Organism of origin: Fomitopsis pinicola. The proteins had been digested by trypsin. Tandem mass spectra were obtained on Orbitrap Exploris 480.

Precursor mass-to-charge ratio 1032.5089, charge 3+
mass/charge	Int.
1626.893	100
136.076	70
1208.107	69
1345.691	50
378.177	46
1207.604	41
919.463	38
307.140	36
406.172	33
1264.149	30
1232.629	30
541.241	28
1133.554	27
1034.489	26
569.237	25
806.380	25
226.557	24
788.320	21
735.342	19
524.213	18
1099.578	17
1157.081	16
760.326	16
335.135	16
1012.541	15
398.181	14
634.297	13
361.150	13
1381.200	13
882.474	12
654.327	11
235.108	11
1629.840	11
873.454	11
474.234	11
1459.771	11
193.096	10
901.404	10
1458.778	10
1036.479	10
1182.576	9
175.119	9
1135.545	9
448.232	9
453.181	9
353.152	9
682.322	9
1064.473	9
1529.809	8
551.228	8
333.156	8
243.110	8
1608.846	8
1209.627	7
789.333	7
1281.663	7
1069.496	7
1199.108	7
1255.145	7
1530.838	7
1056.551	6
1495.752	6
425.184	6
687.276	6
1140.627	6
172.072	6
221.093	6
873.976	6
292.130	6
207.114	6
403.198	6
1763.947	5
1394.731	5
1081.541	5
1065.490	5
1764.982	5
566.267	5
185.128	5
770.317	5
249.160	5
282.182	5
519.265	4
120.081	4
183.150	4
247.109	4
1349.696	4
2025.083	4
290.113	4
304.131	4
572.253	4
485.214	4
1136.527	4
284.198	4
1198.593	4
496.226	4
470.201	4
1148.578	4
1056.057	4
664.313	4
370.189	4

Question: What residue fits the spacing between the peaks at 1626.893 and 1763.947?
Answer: The gap comes to 137.054. The residue that fits is histidine (H), residue mass 137.059.

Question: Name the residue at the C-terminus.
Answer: Arginine [R].

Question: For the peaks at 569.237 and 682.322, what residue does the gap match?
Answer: The spacing of 113.085 matches leucine or isoleucine (L/I), whose residue mass is 113.084.

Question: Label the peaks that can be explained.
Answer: 175.119: y1 | 448.232: y3 | 634.297: y5 | 735.342: y6 | 806.380: y7 | 919.463: y8 | 1034.489: y9 | 1133.554: y10 | 1232.629: y11 | 1458.778: y13 | 1626.893: y15 | 1763.947: y16 | 882.474: y16^2 | 1012.541: y18^2 | 1056.057: y19^2 | 1099.578: y20^2 | 1157.081: y21^2 | 1207.604: y22^2 | 1264.149: y23^2 | 1381.200: y25^2 | 172.072: b3 | 335.135: b4 | 406.172: b5 | 569.237: b6 | 682.322: b7 | 873.976: y16-NH3^2 | 1148.578: y21-NH3^2 | 1198.593: y22-H2O^2 | 1199.108: y22-NH3^2 | 1255.145: y23-H2O^2 | 551.228: b6-H2O | 664.313: b7-H2O | 307.140: a4 | 378.177: a5 | 541.241: a6 | 654.327: a7 | 185.128: int(AL) | 193.096: int(GY-CO) | 207.114: int(YA-CO) | 221.093: int(GY) | 235.108: int(YA) | 282.182: int(PAL) | 292.130: int(GYA) | 398.181: int(PYH) | 485.214: int(SPYH) | 136.076: immonium Y | 1056.551: y19^2 iso1 | 1208.107: y22^2 iso1 | 1459.771: y13 iso1

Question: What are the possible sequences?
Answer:
1. GGGYAYITDSSPYHPALIVVDLATGESWR [0.99]

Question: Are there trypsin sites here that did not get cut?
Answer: Zero.

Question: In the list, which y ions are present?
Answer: y1, y3, y5, y6, y7, y8, y9, y10, y11, y13, y15, y16, y18, y19, y20, y21, y22, y23 and y25.